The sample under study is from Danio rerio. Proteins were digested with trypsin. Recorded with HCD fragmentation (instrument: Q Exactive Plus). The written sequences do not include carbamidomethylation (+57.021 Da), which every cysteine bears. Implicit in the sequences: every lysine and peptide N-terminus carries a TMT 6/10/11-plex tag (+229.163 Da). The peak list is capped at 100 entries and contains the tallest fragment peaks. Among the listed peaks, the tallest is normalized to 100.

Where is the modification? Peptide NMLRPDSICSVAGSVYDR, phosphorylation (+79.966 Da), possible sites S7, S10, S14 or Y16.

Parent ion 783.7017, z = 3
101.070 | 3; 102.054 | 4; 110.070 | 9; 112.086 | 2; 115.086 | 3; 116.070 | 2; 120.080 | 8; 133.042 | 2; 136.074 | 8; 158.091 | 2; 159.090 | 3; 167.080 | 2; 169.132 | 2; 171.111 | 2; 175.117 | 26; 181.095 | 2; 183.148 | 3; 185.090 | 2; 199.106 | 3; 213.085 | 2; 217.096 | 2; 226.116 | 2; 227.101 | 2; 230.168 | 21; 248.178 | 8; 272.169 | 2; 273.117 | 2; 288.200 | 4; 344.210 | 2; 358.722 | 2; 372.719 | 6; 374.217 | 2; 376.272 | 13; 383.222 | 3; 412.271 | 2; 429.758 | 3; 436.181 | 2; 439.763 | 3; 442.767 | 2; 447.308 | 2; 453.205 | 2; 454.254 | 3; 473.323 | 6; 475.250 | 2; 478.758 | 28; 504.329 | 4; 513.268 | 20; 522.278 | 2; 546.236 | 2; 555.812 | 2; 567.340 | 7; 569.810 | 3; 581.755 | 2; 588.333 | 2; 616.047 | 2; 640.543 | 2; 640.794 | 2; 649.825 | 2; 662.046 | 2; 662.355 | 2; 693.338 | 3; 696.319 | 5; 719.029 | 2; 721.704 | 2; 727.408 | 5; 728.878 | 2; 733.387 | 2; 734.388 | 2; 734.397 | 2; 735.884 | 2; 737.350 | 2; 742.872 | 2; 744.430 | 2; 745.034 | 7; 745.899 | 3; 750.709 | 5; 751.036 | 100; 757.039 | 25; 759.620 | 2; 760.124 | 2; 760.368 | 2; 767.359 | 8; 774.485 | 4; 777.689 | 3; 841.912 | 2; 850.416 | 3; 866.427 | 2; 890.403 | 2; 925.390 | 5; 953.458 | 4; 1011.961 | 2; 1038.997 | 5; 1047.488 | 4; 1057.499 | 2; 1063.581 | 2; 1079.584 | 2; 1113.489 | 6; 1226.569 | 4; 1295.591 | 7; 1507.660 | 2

Site = S7; peptide = NMLRPDS[Phospho]ICSVAGSVYDR. The signal assigned to y9 at 953.458, y10 at 1113.489 and y11 at 1226.569 is compatible with S7 and not with S10. Modification at S7 explains y6 at 696.319, y7 at 767.359 and y10 at 1113.489; modification at S14 does not. The ion evidence from y6 at 696.319, y7 at 767.359 and y10 at 1113.489 matches a modified S7 and not a modification on Y16.

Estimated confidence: 0.99
Explained peaks: 175.117 = y1, 453.205 = y3, 696.319 = y6, 767.359 = y7, 866.427 = y8, 953.458 = y9, 1113.489 = y10, 1226.569 = y11, 344.210 = b1, 475.250 = b2, 588.333 = b3, 744.430 = b4, 372.719 = b4²⁺, 478.758 = b6²⁺, 158.091 = y1-NH3, 273.117 = y2-NH3, 436.181 = y3-NH3, 1295.591 = y12-H3PO4, 1507.660 = y14-H3PO4, 727.408 = b4-NH3, 513.268 = b7-H3PO4²⁺, 569.810 = b8-H3PO4²⁺, 649.825 = b9-H3PO4²⁺, 693.338 = b10-H3PO4²⁺, 742.872 = b11-H3PO4²⁺, 850.416 = b14-H3PO4²⁺, 890.403 = b14-H2O²⁺, 1038.997 = b17-H3PO4²⁺, 751.036 = prec-H3PO4³⁺, 777.689 = prec-H2O³⁺, 171.111 = internal-VA, 185.090 = internal-PD-CO, 213.085 = internal-PD, 112.086 = imm R-NH3, 133.042 = imm C(cam), 136.074 = imm Y, 230.168 = cleaved tag